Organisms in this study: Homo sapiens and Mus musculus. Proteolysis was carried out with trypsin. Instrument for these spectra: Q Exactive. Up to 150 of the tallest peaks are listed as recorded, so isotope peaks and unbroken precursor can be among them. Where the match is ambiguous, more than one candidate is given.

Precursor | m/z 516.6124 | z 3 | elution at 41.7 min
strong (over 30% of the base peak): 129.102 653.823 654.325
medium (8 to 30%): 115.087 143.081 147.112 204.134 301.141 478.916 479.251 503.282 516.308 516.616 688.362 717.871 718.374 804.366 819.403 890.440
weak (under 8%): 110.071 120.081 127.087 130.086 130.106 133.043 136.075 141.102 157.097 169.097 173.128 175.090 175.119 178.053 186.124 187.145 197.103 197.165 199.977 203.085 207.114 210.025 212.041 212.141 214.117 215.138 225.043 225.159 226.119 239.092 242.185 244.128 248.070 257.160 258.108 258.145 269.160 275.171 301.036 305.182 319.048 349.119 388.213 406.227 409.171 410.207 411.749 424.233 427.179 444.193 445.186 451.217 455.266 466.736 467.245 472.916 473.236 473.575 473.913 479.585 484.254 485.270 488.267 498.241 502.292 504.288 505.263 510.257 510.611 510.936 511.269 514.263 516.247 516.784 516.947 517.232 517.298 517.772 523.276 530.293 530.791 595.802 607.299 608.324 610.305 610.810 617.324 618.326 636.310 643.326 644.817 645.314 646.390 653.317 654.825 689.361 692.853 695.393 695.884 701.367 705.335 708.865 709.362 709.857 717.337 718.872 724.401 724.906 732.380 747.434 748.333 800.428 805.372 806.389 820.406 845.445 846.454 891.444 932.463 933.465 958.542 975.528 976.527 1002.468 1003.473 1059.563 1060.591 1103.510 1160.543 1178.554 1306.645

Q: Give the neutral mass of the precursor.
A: The calculation (m/z − 1.00728) × 3 returns 1546.815 Da.

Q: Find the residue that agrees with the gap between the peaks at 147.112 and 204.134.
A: Delta = 57.022; match: glycine (G) (residue mass 57.021).

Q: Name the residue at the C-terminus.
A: Lysine (K).

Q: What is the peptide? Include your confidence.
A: IKSC[Carbamidomethyl]TLARDPTTGK (confident)

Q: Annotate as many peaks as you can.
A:
mz,ion
129.102,y1-H2O+
130.086,y1-NH3+
130.106,y1-H2O+ isotope
133.043,imm(C(cam))
147.112,y1+
186.124,y2-H2O+
204.134,y2+
225.159,b2-NH3+
242.185,b2+
301.141,y6-NH3++
305.182,y3+
349.119,internal SC[Carbamidomethyl]T
406.227,y4+
478.916,y13+++
479.251,y13+++ isotope
479.585,y13+++ 2nd isotope
485.270,y5-H2O+
503.282,y5+
504.288,y5+ isotope
510.611,precursor-H2O+++
510.936,precursor-NH3+++
511.269,precursor-NH3+++ isotope
523.276,b9++
530.293,y10++
530.791,y10++ isotope
610.305,y11++
610.810,y11++ isotope
644.817,y12-H2O++
645.314,y12-NH3++
653.823,y12++
654.325,y12++ isotope
654.825,y12++ 2nd isotope
692.853,b13-NH3++
701.367,b13++
708.865,y13-H2O++
709.362,y13-NH3++
709.857,y13-NH3++ isotope
717.871,y13++
718.374,y13++ isotope
718.872,y13++ 2nd isotope
845.445,y8+
846.454,y8+ isotope
1306.645,y12+